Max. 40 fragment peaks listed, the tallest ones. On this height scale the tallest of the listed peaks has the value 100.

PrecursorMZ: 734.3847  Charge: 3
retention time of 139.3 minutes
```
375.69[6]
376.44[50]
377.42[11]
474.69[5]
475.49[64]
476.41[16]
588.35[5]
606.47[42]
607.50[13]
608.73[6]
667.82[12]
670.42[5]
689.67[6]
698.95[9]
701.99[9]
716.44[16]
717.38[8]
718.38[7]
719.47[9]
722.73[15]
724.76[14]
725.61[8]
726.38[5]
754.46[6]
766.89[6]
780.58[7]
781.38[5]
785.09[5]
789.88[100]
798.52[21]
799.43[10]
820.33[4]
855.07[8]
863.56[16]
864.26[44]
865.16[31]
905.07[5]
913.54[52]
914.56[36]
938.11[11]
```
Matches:
1. GPFTYTSPSNTELSLMVK[+229.1629]	probable, 85%
Mods: a TMT 6/10/11-plex tag on K18; Monoisotopic mass: 2200.1289 Da; Backbone bonds with an ion: 5 of 17; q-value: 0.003; Taxon: Mus musculus
Peak annotations:
  376.44 y(1) +K[+229.1629]
  475.49 y(2) +V
  606.47 y(3) +M
  719.47 y(4) +L
  724.76 y(11)^2
  754.46 b(7)
  798.52 b(15)^2
  864.26 b(16)^2 +M
  913.54 b(17)^2 +V
  588.35 y(3)-18
  855.07 b(16)-18^2
  377.42 y(1) M+1
  476.41 y(2) M+1
  607.50 y(3) M+1

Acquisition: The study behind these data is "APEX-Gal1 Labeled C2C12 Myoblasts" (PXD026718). Sample: Mus musculus. Sample details: strain: C2C12; material: myoblast cells; treatment: APEX-galectin-1 proximity labeling; extract: streptavidin enrichment of biotinylated proteins. Digest: trypsin. The instrument was Orbitrap Fusion, and the fragmentation method was CID. The fragment scans are low resolution (about ±0.5 m/z).